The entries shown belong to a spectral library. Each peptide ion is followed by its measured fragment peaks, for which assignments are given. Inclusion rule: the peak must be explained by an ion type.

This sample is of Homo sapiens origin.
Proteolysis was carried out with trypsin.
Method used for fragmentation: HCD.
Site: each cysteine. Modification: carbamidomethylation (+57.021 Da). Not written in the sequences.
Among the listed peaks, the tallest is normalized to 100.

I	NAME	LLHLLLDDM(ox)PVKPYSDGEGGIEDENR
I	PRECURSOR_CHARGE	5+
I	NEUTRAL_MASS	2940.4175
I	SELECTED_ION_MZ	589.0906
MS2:
102.055	55 = imm(E)
110.071	30 = imm(H)
112.087	5 = imm(R-NH3)
136.076	28 = imm(Y)
143.118	11 = internal GI-CO
158.092	5 = y1-NH3
171.112	4 = internal GI
175.119	33 = y1
187.071	12 = internal GE
199.180	26 = a2
223.154	9 = internal LH-CO
227.175	13 = b2
244.092	5 = internal EN
251.150	18 = internal LH
263.068	4 = internal DM(ox)
272.134	14 = y2-NH3
289.161	46 = y2
325.222	4 = internal PVK
346.222	10 = b3-H2O
364.233	54 = b3
378.094	5 = internal DDM(ox)
400.192	8 = y3-H2O
418.203	53 = y3
449.323	5 = a4
463.182	4 = internal PYSD
467.275	4 = b8++
477.318	29 = b4
533.231	77 = y4
644.262	42 = y5-H2O
662.273	100 = y5
703.489	16 = b6
775.354	5 = y6
818.515	4 = b7
889.398	12 = y8
933.539	22 = b8
1080.573	20 = b9
1276.694	5 = b11
Conf.: 99%

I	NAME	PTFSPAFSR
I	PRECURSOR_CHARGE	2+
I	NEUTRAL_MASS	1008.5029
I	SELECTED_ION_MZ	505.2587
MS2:
120.081	53 = imm(F)
169.097	9 = internal PA
171.113	82 = a2
175.119	26 = y1
181.097	43 = b2-H2O
199.108	42 = b2
207.113	4 = internal FS-CO
221.128	28 = internal TF-CO
231.113	5 = internal TF-H2O
235.107	7 = internal FS
249.123	9 = internal TF
256.130	6 = internal SPA
316.165	6 = internal PAF
328.165	15 = b3-H2O
346.176	6 = b3
392.192	7 = y3-NH3
403.197	10 = internal FSPA
409.219	5 = y3
415.198	4 = b4-H2O
433.209	4 = b4
480.257	5 = y4
560.281	15 = y5-NH3
577.309	65 = y5
664.341	63 = y6
793.397	6 = y7-H2O
811.409	100 = y7
894.447	8 = y8-H2O
912.457	90 = y8
Conf.: 99%

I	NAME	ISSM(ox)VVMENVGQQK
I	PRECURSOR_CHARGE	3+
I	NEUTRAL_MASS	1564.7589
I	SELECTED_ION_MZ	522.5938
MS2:
101.071	16 = imm(Q)
102.055	18 = imm(E)
104.053	63 = imm(M)
129.102	62 = y1-H2O
130.086	15 = y1-NH3
147.113	15 = y1
173.128	61 = a2
201.123	21 = b2
257.161	16 = y2-H2O
258.144	48 = y2-NH3
270.144	13 = b3-H2O
275.171	16 = y2
322.107	39 = internal SSM(ox)
334.142	14 = internal SM(ox)V
385.220	13 = y3-H2O
421.174	42 = internal SSM(ox)V
435.191	37 = b4
460.252	100 = y4
506.265	12 = a5
534.260	35 = b5
559.320	21 = y5
673.362	41 = y6
933.443	16 = y8
Conf.: 99%